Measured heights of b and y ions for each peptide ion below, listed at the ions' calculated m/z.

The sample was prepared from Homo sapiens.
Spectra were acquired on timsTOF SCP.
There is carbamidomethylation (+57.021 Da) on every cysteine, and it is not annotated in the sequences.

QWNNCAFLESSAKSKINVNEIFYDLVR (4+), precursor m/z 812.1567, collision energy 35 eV
274.187	60	y2
315.145	48	b2
387.271	21	y3
429.188	29	b3
463.261	61	y7++
502.298	87	y4
543.231	30	b4
665.362	48	y5
703.262	33	b5
768.849	48	b13++
774.299	19	b6
811.949	40	y13++
812.365	23	b14++
812.430	100	y6
919.512	27	y15++
921.367	34	b7
925.514	46	y7
955.031	21	y16++
1042.063	49	y18++
1054.557	40	y8
1168.600	44	y9

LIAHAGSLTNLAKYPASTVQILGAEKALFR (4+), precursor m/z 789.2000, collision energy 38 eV
317.705	73	y5++
322.187	58	y2
382.227	48	y6++
417.745	81	y7++
432.751	58	b9++
435.271	38	y3
446.256	81	y8++
489.772	58	b10++
502.798	75	y9++
506.309	65	y4
546.314	42	b11++
559.340	71	y10++
563.330	56	b6
581.833	61	b12++
623.369	10	y11++
634.404	54	y5
645.880	69	b13++
650.362	19	b7
672.904	69	y12++
727.412	100	b14++
763.446	36	y6
766.943	65	y14++
775.938	50	b15++
802.462	49	y15++
811.457	95	b16++
850.988	64	y16++
864.494	8	b9
891.505	58	y8
905.497	64	b18++
932.520	24	y17++
955.031	30	b19++
978.537	43	b10
996.568	29	y18++
1004.589	45	y9
1019.060	59	b20++
1117.673	27	y10
1145.650	30	y21++
1160.655	29	b23++
1162.658	16	b12

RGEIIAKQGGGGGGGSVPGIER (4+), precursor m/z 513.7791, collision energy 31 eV
286.164	9	y5++
343.172	27	b3
417.246	17	y3
456.257	18	b4
474.267	49	y4
505.791	20	b10++
534.301	54	b11++
569.341	39	b5
571.320	100	y5
619.834	22	b14++
640.378	24	b6
648.344	33	b15++
670.388	16	y6
691.860	28	b16++
757.420	37	y7
871.463	26	y9
896.531	17	b8
1067.596	9	b11

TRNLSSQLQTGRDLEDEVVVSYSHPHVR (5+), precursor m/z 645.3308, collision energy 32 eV
258.156	20	b2
274.187	20	y2
286.661	51	b5++
323.183	24	y5++
366.699	24	y6++
372.199	19	b3
411.246	18	y3
448.230	30	y7++
485.283	29	b4
491.746	100	y8++
508.299	51	y4
541.281	31	y9++
572.315	21	b5
590.815	24	y10++
640.349	35	y11++
645.358	8	y5
659.347	19	b6
704.870	23	y12++
729.376	20	b13++
732.390	46	y6
762.384	17	y13++
787.406	12	b7
850.440	21	b15++
895.453	17	y7
900.490	16	b8
907.953	29	b16++
972.474	22	b17++
982.485	23	y8
1022.009	21	b18++
1028.548	17	b9
1081.554	28	y9
1180.622	18	y10

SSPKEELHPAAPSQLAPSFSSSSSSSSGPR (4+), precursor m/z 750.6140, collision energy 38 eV
416.225	56	y4
538.772	48	b10++
574.291	52	b11++
590.289	55	y6
666.333	77	b13++
677.321	43	y7
678.805	65	y14++
730.362	47	b14++
786.904	52	b15++
822.423	71	b16++
851.385	41	y9
908.447	100	b8
914.465	64	b18++
1025.449	37	y11
1259.550	34	y13

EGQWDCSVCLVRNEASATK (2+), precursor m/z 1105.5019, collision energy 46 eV
248.160	100	y2
315.130	90	b3
319.198	73	y3
406.230	87	y4
477.267	71	y5
501.209	62	b4
606.309	29	y6
616.236	72	b5
720.352	41	y7
876.453	51	y8
1248.636	42	y11

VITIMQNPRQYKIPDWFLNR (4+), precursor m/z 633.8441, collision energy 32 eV
213.160	52	b2
314.207	66	b3
368.200	43	y5++
402.246	63	y3
474.240	75	y7++
530.782	79	y8++
549.314	71	y4
672.858	47	b11++
676.362	100	y10++
735.394	89	y5
740.391	52	y11++
850.421	41	y6
923.989	45	y14++
947.473	68	y7